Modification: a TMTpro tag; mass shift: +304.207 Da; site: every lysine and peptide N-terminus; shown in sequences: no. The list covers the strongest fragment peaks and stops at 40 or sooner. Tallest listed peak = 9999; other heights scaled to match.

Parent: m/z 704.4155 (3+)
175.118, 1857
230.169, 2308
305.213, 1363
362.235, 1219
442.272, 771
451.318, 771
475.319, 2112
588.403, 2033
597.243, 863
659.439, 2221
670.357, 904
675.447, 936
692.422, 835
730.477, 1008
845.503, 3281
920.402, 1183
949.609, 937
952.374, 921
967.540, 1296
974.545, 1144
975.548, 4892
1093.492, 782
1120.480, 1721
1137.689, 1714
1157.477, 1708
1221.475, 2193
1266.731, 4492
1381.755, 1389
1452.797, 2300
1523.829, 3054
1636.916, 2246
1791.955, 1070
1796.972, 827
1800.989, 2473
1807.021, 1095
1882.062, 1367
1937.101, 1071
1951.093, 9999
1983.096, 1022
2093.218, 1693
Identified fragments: -
Proposed sequence: not identified

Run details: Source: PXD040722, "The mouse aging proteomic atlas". The biological material was derived from Mus musculus. Sample details: strain: C57BL/6J; genotype: wild type; mixed in run: ages 6, 15, 24 and 30 months. Proteolytic enzyme: trypsin. Instrument used: Orbitrap Fusion Lumos.